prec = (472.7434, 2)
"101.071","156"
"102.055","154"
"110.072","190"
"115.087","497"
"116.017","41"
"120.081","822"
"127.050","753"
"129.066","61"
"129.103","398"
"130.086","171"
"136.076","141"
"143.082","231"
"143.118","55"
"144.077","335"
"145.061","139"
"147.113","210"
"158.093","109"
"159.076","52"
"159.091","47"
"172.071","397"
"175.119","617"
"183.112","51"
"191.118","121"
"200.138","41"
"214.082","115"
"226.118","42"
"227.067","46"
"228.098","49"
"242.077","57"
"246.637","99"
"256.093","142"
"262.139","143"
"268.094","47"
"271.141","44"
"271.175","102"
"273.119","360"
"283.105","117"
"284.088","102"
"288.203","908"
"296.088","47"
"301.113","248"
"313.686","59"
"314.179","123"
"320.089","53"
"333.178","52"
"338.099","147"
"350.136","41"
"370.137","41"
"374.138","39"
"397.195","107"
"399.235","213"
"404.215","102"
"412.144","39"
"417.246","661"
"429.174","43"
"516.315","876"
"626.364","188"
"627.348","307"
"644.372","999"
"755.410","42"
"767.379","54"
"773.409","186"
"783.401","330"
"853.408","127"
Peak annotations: y1 = 175.119, y2 = 288.203, y3 = 417.246, y4 = 516.315, y5 = 644.372, y6 = 773.409, b1 = 172.071, b2 = 301.113, b3 = 429.174, y1-NH3 = 158.093, y2-NH3 = 271.175, y3-H2O = 399.235, y5-H2O = 626.364, y5-NH3 = 627.348, y5-H2O++ = 313.686, y5-NH3++ = 314.179, y6-H2O = 755.410, b2-H2O = 283.105, b2-NH3 = 284.088, b3-NH3 = 412.144, a1 = 144.077, a2 = 273.119, Q immonium = 101.071, E immonium = 102.055
First choice: (+57.02)-NEQVEIR
Chance of being right: 85%
Competing matches: none found
Modified residues: carbamidomethylation on the N-terminus; Monoisotopic mass: 943.4723 Da; Error: -0.1 ppm; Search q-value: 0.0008; Neutral mass: 943.472 Da

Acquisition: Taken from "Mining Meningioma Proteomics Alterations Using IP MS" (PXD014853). Source species: Homo sapiens. Experimental condition: material: brain tumor tissue lysate; treatment: immunoprecipitation with anti-ANXA2 antibody; extract: ANXA2 immunoprecipitate, SDS-PAGE separated. The enzyme used for digestion was trypsin. Which instrument and fragmentation? Q Exactive and HCD.